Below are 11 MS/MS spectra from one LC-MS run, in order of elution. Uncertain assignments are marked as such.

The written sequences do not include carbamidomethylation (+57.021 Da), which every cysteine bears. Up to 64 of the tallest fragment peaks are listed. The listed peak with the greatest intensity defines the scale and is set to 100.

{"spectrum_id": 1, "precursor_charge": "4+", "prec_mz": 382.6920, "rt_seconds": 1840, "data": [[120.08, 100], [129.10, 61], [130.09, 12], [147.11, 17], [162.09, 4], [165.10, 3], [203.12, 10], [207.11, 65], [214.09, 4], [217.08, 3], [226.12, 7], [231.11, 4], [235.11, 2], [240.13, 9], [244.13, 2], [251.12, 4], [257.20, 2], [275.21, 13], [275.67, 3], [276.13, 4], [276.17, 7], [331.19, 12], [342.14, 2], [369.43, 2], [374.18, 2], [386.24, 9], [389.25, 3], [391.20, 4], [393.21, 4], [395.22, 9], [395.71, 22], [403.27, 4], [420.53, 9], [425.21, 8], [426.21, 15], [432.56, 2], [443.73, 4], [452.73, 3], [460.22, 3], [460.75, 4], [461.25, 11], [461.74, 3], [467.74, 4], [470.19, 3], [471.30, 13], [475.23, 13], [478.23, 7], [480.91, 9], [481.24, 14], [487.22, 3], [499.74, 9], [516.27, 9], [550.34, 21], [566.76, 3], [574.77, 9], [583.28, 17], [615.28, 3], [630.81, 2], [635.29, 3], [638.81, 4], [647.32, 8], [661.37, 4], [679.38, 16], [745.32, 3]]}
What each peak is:
* 147.11 = y1 +K
* 275.21 = y2 +K
* 403.27 = y3 +Q
* 550.34 = y4 +F
* 275.67 = y4^2+
* 679.38 = y5 +E
* 461.25 = y7^2+ +NQ
* 583.28 = y9^2+ +DE
* 647.32 = y10^2+ +K
* 480.91 = y11^3+ +F
* 235.11 = b2 +SF
* 478.23 = b4 +KD
* 129.10 = y1-H2O
* 130.09 = y1-NH3
* 257.20 = y2-H2O
* 386.24 = y3-NH3
* 661.37 = y5-H2O
* 331.19 = y5-H2O^2+
* 395.22 = y6-H2O^2+
* 395.71 = y6-NH3^2+
* 452.73 = y7-NH3^2+
* 574.77 = y9-NH3^2+
* 638.81 = y10-NH3^2+
* 460.22 = b4-H2O
* 207.11 = a2
* 244.13 = internal KD
* 276.13 = internal FQ
* 276.17 = internal FK
* 391.20 = internal FKD
* 487.22 = internal KDEN
* 120.08 = F immonium
* 481.24 = y11^3+ isotope
Possible sequences: {"SFKDENQEFQKK": 0.99}
Bond coverage: 10 of 11

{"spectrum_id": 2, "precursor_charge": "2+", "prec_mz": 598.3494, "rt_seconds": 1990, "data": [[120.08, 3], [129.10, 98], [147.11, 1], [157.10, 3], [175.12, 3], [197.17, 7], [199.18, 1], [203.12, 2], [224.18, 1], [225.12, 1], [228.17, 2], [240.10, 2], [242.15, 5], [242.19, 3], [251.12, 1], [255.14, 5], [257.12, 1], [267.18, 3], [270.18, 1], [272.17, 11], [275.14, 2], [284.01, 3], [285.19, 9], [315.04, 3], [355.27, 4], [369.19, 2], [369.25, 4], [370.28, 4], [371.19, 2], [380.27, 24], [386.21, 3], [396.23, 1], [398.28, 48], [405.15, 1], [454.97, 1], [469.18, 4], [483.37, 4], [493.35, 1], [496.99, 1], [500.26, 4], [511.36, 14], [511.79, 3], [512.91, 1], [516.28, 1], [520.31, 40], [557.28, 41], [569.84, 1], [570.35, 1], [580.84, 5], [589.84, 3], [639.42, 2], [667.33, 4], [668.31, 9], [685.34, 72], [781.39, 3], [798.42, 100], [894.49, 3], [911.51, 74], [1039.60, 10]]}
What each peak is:
* 175.12 = y1 +R
* 272.17 = y2 +P
* 386.21 = y3 +N
* 500.26 = y4 +N
* 557.28 = y5 +G
* 685.34 = y6 +Q
* 798.42 = y7 +I
* 911.51 = y8 +L
* 1039.60 = y9 +K
* 520.31 = y9^2+
* 157.10 = b1 +[+43.0058]-L
* 285.19 = b2 +K
* 398.28 = b3 +L
* 511.36 = b4 +I
* 639.42 = b5 +Q
* 255.14 = y2-NH3
* 369.19 = y3-NH3
* 668.31 = y6-NH3
* 781.39 = y7-NH3
* 894.49 = y8-NH3
* 511.79 = y9-NH3^2+
* 267.18 = b2-H2O
* 380.27 = b3-H2O
* 493.35 = b4-H2O
* 129.10 = a1
* 370.28 = a3
* 589.84 = precursor-NH3^2+
* 242.15 = internal IQ
* 242.19 = internal KL
* 355.27 = internal KLI
Possible sequences: {"[+43.0058]-LKLIQGNNPR": 0.99}
Bond coverage: 9 of 9

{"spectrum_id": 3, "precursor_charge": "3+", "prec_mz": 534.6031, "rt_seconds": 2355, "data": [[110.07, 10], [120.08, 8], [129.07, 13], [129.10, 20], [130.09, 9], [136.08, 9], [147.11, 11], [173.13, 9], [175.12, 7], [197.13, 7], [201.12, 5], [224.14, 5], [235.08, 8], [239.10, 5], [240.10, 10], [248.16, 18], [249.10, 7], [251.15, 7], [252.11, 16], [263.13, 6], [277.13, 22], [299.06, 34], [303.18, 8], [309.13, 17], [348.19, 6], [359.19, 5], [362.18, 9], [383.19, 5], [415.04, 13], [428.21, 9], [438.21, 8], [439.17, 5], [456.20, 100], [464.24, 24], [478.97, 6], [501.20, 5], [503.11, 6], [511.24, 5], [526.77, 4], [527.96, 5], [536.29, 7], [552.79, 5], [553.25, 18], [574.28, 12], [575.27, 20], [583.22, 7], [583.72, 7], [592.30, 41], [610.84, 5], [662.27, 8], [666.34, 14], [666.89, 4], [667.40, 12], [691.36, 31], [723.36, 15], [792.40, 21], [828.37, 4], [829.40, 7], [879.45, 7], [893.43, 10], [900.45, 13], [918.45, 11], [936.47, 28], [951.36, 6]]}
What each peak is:
* 147.11 = y1 +K
* 248.16 = y2 +T
* 464.24 = y4 +SE
* 592.30 = y5 +Q
* 691.36 = y6 +V
* 879.45 = y8 +ST
* 936.47 = y9 +G
* 252.11 = b2 +NH
* 309.13 = b3 +G
* 456.20 = b4 +F
* 553.25 = b5 +P
* 277.13 = b5^2+
* 666.34 = b6 +L
* 723.36 = b7 +G
* 362.18 = b7^2+
* 129.10 = y1-H2O
* 130.09 = y1-NH3
* 359.19 = y3-H2O
* 574.28 = y5-H2O
* 575.27 = y5-NH3
* 918.45 = y9-H2O
* 235.08 = b2-NH3
* 893.43 = b9-H2O
* 428.21 = a4
* 173.13 = internal TV-CO
* 201.12 = internal TV
* 110.07 = H immonium
* 120.08 = F immonium
Possible sequences: {"NHGFPLGSTVQSETK": 0.99}
Bond coverage: 11 of 14

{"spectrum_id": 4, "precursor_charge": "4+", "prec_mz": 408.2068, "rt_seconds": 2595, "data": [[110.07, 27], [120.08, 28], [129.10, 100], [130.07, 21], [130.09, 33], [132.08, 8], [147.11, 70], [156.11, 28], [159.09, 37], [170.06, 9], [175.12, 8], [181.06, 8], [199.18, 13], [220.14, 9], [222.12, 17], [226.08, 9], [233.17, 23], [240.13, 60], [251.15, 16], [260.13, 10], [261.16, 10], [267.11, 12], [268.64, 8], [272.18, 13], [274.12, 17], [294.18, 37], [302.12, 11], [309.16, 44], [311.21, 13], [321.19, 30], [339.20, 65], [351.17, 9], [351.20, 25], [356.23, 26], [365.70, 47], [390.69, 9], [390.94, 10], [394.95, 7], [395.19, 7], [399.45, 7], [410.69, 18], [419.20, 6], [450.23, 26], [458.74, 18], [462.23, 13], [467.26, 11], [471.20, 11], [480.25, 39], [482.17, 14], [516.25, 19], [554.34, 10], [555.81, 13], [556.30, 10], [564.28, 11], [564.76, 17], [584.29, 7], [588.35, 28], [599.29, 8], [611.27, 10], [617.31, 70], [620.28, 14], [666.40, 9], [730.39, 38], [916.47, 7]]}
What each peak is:
* 147.11 = y1 +K
* 294.18 = y2 +F
* 351.20 = y3 +G
* 480.25 = y4 +E
* 617.31 = y5 +H
* 309.16 = y5^2+
* 730.39 = y6 +L
* 365.70 = y6^2+
* 916.47 = y7 +W
* 458.74 = y7^2+
* 516.25 = y8^2+ +D
* 356.23 = b3 +QKV
* 129.10 = y1-H2O
* 130.09 = y1-NH3
* 462.23 = y4-H2O
* 599.29 = y5-H2O
* 450.23 = y7-NH3^2+
* 564.76 = y9-H2O^2+
* 240.13 = b2-NH3
* 339.20 = b3-NH3
* 467.26 = b4-NH3
* 251.15 = internal LH
* 267.11 = internal HE
* 274.12 = internal DW-CO
* 302.12 = internal DW
* 471.20 = internal HEGF
* 110.07 = H immonium
* 120.08 = F immonium
* 159.09 = W immonium
Possible sequences: {"QKVQN[+0.9840]DWLHEGFK": 0.40, "QKVQ[+0.9840]NDWLHEGFK": 0.30, "Q[+0.9840]KVQNDWLHEGFK": 0.25}
Too few site-determining ions to place the modification firmly.

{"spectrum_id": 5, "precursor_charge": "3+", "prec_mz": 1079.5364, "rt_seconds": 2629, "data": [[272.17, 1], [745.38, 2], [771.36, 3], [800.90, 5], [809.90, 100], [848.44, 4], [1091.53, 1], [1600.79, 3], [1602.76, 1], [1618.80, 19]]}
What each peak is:
* 272.17 = y2 +PR
* 848.44 = y6
* 1091.53 = y8 +QD
* 745.38 = y11^2+ +RIE
* 1618.80 = b14
* 809.90 = b14^2+
* 1600.79 = b14-H2O
* 800.90 = b14-H2O^2+
Possible sequences: {"[+43.0058]-FSVPGGHKLYMETKERIEQDYWQVPR": 0.60, "another sequence or form": 0.40}

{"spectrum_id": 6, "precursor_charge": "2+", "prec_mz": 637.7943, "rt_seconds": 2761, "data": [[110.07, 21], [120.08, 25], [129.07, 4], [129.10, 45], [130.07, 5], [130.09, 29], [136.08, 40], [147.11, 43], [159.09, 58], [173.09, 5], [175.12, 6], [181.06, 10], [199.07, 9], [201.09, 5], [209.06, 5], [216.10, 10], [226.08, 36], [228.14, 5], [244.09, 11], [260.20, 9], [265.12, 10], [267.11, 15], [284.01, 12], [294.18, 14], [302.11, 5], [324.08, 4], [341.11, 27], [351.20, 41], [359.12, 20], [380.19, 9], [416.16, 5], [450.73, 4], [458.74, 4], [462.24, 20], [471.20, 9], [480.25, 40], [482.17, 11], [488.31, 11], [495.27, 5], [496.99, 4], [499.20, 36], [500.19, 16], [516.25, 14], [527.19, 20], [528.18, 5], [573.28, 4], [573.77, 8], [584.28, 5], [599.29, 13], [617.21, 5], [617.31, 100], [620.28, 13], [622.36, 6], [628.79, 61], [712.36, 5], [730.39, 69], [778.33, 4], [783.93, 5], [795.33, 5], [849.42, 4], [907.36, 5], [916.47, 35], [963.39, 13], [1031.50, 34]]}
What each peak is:
* 147.11 = y1 +K
* 294.18 = y2 +F
* 351.20 = y3 +G
* 480.25 = y4 +E
* 617.31 = y5 +H
* 730.39 = y6 +L
* 916.47 = y7 +W
* 458.74 = y7^2+
* 1031.50 = y8 +D
* 516.25 = y8^2+
* 573.28 = y9^2+ +N
* 244.09 = b2 +Q[+0.9840]N
* 359.12 = b3 +D
* 129.10 = y1-H2O
* 130.09 = y1-NH3
* 462.24 = y4-H2O
* 599.29 = y5-H2O
* 226.08 = b2-H2O
* 341.11 = b3-H2O
* 527.19 = b4-H2O
* 907.36 = b7-NH3
* 963.39 = b8-H2O
* 216.10 = a2
* 628.79 = precursor-H2O^2+
* 267.11 = internal HE
* 302.11 = internal DW
* 380.19 = internal LHE
* 416.16 = internal NDW
* 471.20 = internal HEGF
* 110.07 = H immonium
* 120.08 = F immonium
* 159.09 = W immonium
Possible sequences: {"Q[+0.9840]NDWLHEGFK": 0.50, "QN[+0.9840]DWLHEGFK": 0.50}
Too few site-determining ions to place the modification firmly.

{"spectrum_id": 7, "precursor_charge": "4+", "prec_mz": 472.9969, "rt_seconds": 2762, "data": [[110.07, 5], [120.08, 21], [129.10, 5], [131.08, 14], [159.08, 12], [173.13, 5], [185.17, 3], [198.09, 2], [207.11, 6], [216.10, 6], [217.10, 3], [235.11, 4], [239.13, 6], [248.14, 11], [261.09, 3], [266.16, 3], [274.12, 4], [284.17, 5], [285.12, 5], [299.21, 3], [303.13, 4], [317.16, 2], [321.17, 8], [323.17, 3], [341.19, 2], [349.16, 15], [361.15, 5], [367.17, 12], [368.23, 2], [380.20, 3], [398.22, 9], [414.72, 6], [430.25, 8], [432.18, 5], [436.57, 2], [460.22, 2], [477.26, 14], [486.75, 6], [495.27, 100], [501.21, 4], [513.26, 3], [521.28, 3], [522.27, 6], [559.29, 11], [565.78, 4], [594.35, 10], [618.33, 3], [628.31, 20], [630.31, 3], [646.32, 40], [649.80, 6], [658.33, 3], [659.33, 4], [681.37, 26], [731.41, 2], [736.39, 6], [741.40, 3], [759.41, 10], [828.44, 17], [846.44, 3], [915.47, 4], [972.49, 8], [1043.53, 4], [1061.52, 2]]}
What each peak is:
* 284.17 = y2 +HK
* 341.19 = y3 +G
* 398.22 = y4 +G
* 495.27 = y5 +P
* 248.14 = y5^2+
* 681.37 = y7 +SV
* 828.44 = y8 +F
* 414.72 = y8^2+
* 915.47 = y9 +S
* 972.49 = y10 +G
* 486.75 = y10^2+
* 1043.53 = y11 +A
* 522.27 = y11^2+
* 565.78 = y12^2+ +S
* 299.21 = b3 +KGL
* 430.25 = b4 +M
* 559.29 = b5 +E
* 646.32 = b6 +S
* 759.41 = b7 +I
* 380.20 = b7^2+
* 846.44 = b8 +S
* 1061.52 = b11 +AGS
* 129.10 = y1-H2O
* 266.16 = y2-H2O
* 513.26 = y11-H2O^2+
* 207.11 = b4-NH3^2+
* 628.31 = b6-H2O
* 741.40 = b7-H2O
* 618.33 = a6
* 731.41 = a7
* 131.08 = internal SA-CO
* 159.08 = internal SA
* 198.09 = internal SAG-H2O
* 216.10 = internal SAG
* 217.10 = internal SF-H2O
* 235.11 = internal SF
* 261.09 = internal ME
* 303.13 = internal SAGS
* 349.16 = internal PGGH
* 110.07 = H immonium
* 120.08 = F immonium
Possible sequences: {"KGLMESISAGSFSVPGGHK": 0.99}
Bond coverage: 14 of 18

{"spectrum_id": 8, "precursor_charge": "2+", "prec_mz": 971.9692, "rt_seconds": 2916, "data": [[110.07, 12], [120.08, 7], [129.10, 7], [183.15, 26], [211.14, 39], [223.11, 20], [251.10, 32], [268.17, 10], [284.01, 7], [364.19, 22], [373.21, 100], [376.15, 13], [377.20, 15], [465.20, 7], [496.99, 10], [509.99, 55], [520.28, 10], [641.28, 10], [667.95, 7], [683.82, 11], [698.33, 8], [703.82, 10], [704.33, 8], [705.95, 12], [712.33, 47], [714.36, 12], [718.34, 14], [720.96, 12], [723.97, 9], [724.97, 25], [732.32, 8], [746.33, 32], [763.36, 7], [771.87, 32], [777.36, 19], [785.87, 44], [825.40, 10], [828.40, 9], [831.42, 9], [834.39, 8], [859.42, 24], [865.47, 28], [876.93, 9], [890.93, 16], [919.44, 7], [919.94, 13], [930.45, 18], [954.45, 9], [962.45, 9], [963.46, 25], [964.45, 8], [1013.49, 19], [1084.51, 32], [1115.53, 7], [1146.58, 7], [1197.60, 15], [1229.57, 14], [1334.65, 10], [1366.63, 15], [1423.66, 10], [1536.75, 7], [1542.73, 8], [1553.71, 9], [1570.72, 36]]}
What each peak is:
* 373.21 = y4
* 520.28 = y5 +F
* 714.36 = y7 +HG
* 828.40 = y8 +N
* 1013.49 = y10 +GQ
* 1084.51 = y11 +A
* 1197.60 = y12 +L
* 1334.65 = y13 +H
* 251.10 = b2 +SY
* 364.19 = b3 +L
* 746.33 = b6 +MNH
* 859.42 = b7 +L
* 930.45 = b8 +A
* 1115.53 = b10 +GQ
* 1229.57 = b11 +N
* 1366.63 = b12 +H
* 683.82 = b12^2+
* 1423.66 = b13 +G
* 712.33 = b13^2+
* 1570.72 = b14 +F
* 785.87 = b14^2+
* 834.39 = b15^2+ +P
* 890.93 = b16^2+ +L
* 919.44 = b17^2+ +G
* 919.94 = y17-NH3^2+
* 703.82 = b13-NH3^2+
* 1553.71 = b14-NH3
* 777.36 = b14-NH3^2+
* 825.40 = b15-H2O^2+
* 223.11 = a2
* 718.34 = a6
* 831.42 = a7
* 1542.73 = a14
* 963.46 = precursor-NH3^2+
* 183.15 = internal PL-CO
* 211.14 = internal PL
* 268.17 = internal PLG
* 110.07 = H immonium
* 120.08 = F immonium
Possible sequences: {"SYLMNHLAGQNHGFPLGS": 0.99}
Bond coverage: 14 of 17

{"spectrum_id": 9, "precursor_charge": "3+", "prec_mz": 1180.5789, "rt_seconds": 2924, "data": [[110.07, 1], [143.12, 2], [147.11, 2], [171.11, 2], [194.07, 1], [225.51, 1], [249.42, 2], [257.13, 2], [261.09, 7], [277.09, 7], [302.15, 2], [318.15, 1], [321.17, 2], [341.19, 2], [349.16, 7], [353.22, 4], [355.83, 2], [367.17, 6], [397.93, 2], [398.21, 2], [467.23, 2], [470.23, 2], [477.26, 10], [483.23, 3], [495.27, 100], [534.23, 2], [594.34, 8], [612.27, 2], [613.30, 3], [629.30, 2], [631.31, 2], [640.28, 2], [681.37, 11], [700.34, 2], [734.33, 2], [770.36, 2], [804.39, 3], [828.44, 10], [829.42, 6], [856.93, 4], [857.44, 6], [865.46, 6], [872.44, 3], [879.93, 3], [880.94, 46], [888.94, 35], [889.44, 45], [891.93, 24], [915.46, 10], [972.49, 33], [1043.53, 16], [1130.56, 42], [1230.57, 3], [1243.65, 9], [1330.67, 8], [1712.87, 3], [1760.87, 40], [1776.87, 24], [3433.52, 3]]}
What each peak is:
* 147.11 = y1 +K
* 341.19 = y3 +GH
* 398.21 = y4 +G
* 495.27 = y5 +P
* 594.34 = y6 +V
* 681.37 = y7 +S
* 828.44 = y8 +F
* 915.46 = y9 +S
* 972.49 = y10 +G
* 1043.53 = y11 +A
* 1130.56 = y12 +S
* 1243.65 = y13 +I
* 1330.67 = y14 +S
* 1760.87 = y18
* 880.94 = y18^2+
* 143.12 = internal GL-CO
* 171.11 = internal GL
* 261.09 = internal ME
* 302.15 = internal GLM
* 349.16 = internal PGGH
* 110.07 = H immonium
Possible sequences: {"[+43.0058]-SSVQYCQAKLNELSKGLMESISAGSFSVPGGHK": 0.75, "SSVQYCQAK[+43.0058]LNELSKGLMESISAGSFSVPGGHK": 0.10, "SSVQYCQAKLNELSK[+43.0058]GLMESISAGSFSVPGGHK": 0.05}
Too few site-determining ions to place the modification firmly.

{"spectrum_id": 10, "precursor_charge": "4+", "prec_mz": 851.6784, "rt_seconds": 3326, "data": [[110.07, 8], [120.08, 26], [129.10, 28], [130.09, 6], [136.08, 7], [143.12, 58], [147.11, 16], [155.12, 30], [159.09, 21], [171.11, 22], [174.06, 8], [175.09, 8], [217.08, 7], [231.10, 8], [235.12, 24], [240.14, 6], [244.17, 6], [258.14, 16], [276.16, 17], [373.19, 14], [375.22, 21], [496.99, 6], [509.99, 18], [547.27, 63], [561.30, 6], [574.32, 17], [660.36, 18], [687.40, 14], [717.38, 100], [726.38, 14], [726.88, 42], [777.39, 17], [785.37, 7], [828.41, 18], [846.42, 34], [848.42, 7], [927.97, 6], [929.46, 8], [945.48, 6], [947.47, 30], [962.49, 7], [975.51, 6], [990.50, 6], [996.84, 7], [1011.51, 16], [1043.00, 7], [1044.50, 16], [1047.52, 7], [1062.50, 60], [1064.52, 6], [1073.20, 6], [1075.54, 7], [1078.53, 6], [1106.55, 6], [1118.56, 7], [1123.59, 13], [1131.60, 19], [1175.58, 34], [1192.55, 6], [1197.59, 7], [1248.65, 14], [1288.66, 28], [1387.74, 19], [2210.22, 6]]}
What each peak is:
* 147.11 = y1 +K
* 276.16 = y2 +E
* 375.22 = y3 +V
* 547.27 = y5 +GD
* 660.36 = y6 +L
* 717.38 = y7 +G
* 846.42 = y8 +E
* 947.47 = y9 +T
* 1062.50 = y10 +D
* 1175.58 = y11 +L
* 1288.66 = y12 +L
* 1387.74 = y13 +V
* 975.51 = y18^2+
* 129.10 = y1-H2O
* 130.09 = y1-NH3
* 258.14 = y2-H2O
* 828.41 = y8-H2O
* 929.46 = y9-H2O
* 1044.50 = y10-H2O
* 143.12 = internal GL-CO
* 171.11 = internal GL
* 217.08 = internal DT
* 231.10 = internal TE
* 235.12 = internal PH
* 110.07 = H immonium
* 159.09 = W immonium
Possible sequences: {"IWM[+15.9949]WCVPHLSKPNHTLVLLDTEGLGDVEK": 0.90}
Bond coverage: 13 of 28

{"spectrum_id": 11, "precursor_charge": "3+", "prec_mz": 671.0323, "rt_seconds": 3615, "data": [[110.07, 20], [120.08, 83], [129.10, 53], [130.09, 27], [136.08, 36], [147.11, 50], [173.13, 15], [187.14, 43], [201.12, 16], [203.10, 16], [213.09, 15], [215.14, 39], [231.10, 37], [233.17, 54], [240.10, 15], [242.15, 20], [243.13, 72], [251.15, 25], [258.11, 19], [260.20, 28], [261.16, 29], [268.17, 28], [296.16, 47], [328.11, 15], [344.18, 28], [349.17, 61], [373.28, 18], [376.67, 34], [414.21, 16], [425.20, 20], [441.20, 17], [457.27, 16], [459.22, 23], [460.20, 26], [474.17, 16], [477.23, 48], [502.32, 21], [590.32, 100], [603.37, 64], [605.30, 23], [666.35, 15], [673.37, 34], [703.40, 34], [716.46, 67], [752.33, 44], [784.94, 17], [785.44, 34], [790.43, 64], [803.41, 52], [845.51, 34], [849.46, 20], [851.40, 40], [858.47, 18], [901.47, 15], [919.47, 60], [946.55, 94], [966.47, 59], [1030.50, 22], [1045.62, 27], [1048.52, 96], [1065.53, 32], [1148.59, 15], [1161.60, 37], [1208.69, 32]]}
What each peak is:
* 147.11 = y1 +K
* 260.20 = y2 +I
* 373.28 = y3 +L
* 187.14 = y3^2+
* 502.32 = y4 +E
* 603.37 = y5 +T
* 716.46 = y6 +L
* 845.51 = y7 +E
* 946.55 = y8 +T
* 1045.62 = y9 +V
* 1208.69 = y10 +Y
* 673.37 = y11^2+ +H
* 858.47 = y14^2+ +EQL
* 296.16 = b3 +[-17.0265]-QAL
* 425.20 = b4 +E
* 666.35 = b6 +QL
* 803.41 = b7 +H
* 966.47 = b8 +Y
* 1065.53 = b9 +V
* 129.10 = y1-H2O
* 130.09 = y1-NH3
* 784.94 = y13-H2O^2+
* 785.44 = y13-NH3^2+
* 849.46 = y14-H2O^2+
* 1048.52 = b9-NH3
* 1148.59 = b10-H2O
* 268.17 = a3
* 173.13 = internal VT-CO
* 201.12 = internal VT
* 203.10 = internal TE-CO
* 213.09 = internal TE-H2O
* 215.14 = internal LT
* 231.10 = internal TE
* 240.10 = internal EQ-H2O
* 242.15 = internal QL
* 243.13 = internal LE
* 251.15 = internal LH
* 258.11 = internal EQ
* 344.18 = internal TEL
* 414.21 = internal LHY
* 457.27 = internal LTEL
* 110.07 = H immonium
* 136.08 = Y immonium
Possible sequences: {"[-17.0265]-QALEQLHYVTELTELIK": 0.99}
Bond coverage: 13 of 16

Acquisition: organism=Homo sapiens. Frag. method: HCD.